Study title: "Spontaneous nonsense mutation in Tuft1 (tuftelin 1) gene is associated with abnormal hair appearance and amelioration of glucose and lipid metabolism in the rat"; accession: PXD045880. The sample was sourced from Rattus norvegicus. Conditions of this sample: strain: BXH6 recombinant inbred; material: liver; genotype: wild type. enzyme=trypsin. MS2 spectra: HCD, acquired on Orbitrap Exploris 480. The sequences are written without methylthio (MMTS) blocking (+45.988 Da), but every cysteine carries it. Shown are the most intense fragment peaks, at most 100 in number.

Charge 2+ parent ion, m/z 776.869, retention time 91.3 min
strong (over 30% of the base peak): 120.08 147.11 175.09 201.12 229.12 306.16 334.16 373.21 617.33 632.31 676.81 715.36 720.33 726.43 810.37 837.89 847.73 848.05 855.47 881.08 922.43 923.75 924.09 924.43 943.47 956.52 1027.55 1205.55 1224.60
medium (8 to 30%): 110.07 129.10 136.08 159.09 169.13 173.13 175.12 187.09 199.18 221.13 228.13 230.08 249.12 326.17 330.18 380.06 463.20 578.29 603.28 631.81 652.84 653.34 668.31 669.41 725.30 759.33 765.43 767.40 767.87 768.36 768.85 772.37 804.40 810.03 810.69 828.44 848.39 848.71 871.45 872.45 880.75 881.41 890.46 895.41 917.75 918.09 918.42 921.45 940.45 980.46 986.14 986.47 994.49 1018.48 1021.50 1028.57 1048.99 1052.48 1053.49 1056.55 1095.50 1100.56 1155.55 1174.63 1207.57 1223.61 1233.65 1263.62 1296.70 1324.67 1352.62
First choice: ISFCLDIHNMSVK
Probability: 99%
Bond coverage: 8 of 12; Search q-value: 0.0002; Protein match: 26S proteasome non-ATPase regulatory subunit 3 (Psmd3, A6HIT6); Residues: 476-488; Organism: Rattus norvegicus; Measured neutral mass: 1551.723 Da; Order taken from the database: H8-V12
Peaks accounted for: Imm-F at 120.08, y11²⁺ at 676.81, y12²⁺ at 720.33, b2 at 201.12, y8 at 943.47, y1 at 147.11, y6 at 715.36, y10 at 1205.55, precursor-NH3²⁺ at 768.36, y9 at 1056.55, precursor-H2O²⁺ at 767.87, Imm-H at 110.07, y7 at 828.44, y11 at 1352.62, y1-H2O at 129.10, b3-H2O at 330.18, a2 at 173.13, y10²⁺ at 603.28, b6 at 725.30